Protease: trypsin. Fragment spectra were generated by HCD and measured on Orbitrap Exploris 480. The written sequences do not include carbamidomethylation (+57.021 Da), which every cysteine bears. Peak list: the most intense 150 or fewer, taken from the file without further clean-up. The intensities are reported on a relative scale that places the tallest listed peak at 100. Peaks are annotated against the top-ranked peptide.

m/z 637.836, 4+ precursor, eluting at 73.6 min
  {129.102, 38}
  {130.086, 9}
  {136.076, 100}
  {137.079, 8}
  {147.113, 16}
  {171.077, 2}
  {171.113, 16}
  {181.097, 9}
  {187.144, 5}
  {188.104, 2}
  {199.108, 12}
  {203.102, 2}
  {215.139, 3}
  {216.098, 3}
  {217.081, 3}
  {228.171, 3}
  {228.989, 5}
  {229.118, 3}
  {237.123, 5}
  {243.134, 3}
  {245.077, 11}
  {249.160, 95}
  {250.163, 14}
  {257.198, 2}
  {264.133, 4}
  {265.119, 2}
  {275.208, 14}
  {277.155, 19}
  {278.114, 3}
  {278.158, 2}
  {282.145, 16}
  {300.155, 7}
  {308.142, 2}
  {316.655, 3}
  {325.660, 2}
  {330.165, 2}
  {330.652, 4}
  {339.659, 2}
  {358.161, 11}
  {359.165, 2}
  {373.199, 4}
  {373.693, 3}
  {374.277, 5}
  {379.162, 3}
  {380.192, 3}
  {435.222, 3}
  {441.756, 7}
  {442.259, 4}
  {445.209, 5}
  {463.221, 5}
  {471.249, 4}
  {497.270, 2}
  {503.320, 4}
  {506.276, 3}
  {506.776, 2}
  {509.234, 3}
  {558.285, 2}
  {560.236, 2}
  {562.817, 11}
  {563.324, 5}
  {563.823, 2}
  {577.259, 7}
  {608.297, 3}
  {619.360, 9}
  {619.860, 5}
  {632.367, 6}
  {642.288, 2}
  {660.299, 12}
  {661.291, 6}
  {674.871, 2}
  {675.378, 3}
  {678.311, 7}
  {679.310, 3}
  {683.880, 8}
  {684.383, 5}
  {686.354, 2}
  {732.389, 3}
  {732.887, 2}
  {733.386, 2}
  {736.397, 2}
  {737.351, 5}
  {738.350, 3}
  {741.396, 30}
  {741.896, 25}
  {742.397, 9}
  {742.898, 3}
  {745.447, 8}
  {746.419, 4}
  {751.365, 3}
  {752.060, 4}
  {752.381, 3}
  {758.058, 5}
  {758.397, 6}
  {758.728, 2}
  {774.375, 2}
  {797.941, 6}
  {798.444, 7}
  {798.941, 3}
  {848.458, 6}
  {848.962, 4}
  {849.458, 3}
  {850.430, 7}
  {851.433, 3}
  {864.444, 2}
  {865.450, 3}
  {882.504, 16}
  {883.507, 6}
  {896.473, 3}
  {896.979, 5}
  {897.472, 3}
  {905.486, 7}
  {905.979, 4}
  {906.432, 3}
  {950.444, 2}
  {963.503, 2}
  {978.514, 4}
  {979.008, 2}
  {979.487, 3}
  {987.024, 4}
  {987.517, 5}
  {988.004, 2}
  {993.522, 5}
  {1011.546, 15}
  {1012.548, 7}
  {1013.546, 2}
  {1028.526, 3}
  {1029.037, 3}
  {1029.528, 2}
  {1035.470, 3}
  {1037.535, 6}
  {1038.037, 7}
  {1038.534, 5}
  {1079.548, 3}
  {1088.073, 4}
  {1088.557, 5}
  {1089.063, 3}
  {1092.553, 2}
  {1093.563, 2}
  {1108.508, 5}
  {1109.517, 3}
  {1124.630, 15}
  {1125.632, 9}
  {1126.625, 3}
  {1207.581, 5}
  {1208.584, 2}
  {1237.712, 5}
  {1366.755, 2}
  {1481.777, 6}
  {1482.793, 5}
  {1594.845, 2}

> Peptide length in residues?
The peptide is 21 residues long.

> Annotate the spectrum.
y1 +K	147.113
y2 +K	275.208
y3 +V	374.277
y4 +E	503.320
y5 +E	632.367
y6 +L	745.447
y7 +H	882.504
y7^2	441.756
y8 +E	1011.546
y8^2	506.276
y9 +L	1124.630
y9^2	562.817
y10 +I	1237.712
y10^2	619.360
y11 +E	1366.755
y11^2	683.880
y12 +D	1481.777
y12^2	741.396
y13 +L	1594.845
y13^2	797.941
y14^2 +T	848.458
y15^2 +N	905.486
y16^2 +Y	987.024
y17^2 +T	1037.535
y18^2 +T	1088.073
y19^3 +P	758.058
b2 +YI	277.155
y1-18	129.102
y1-17	130.086
y2-18	257.198
y8-18	993.522
y8-18^2	497.270
y11-18^2	674.871
y11-17^2	675.378
y12-18^2	732.389
y15-18^2	896.473
y15-17^2	896.979
y16-17^2	978.514
y17-18^2	1028.526
y18-17^2	1079.548
b5-18	558.285
a2	249.160
internal-PT-28	171.113
internal-PT-18	181.097
internal-TL-28	187.144
internal-NT-28	188.104
internal-PT	199.108
internal-TT	203.102
internal-TL	215.139
internal-NT	216.098
internal-DE-28	217.081
internal-VK	228.171
internal-LD	229.118
internal-TY-28	237.123
internal-EI	243.134
internal-DE	245.077
internal-TY	265.119
internal-YN	278.114
internal-PTT-18	282.145
internal-PTT	300.155
internal-TLD	330.165
internal-LDE	358.161
internal-TYN	379.162
internal-LEH	380.192
internal-PTTY	463.221
internal-LDEI	471.249
internal-EHLE	509.234
internal-PTTYN	577.259
internal-PTTYNT	678.311
imm(Y)	136.076
imm(Y)+i	137.079
a2+i	250.163
b2+i	278.158
internal-LDE+i	359.165
y7^2+i	442.259
y8^2+i	506.776
y9^2+i	563.324
y9^2+2i	563.823
y10^2+i	619.860
internal-PTTYNT+i	679.310
y11^2+i	684.383
y12-18^2+i	732.887
y12-18^2+2i	733.386
y12^2+i	741.896
y12^2+2i	742.397
y12^2+3i	742.898
y19^3+i	758.397
y19^3+2i	758.728
y13^2+i	798.444
y13^2+2i	798.941
y14^2+i	848.962
y14^2+2i	849.458
y7+i	883.507
y16-17^2+i	979.008
y16^2+i	987.517
y8+i	1012.548
y8+2i	1013.546
y17^2+i	1038.037
y17^2+2i	1038.534
y9+i	1125.632
y12+i	1482.793

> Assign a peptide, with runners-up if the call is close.
YIPTTYNTLDEILEHLEEVKK
Estimated confidence: 99%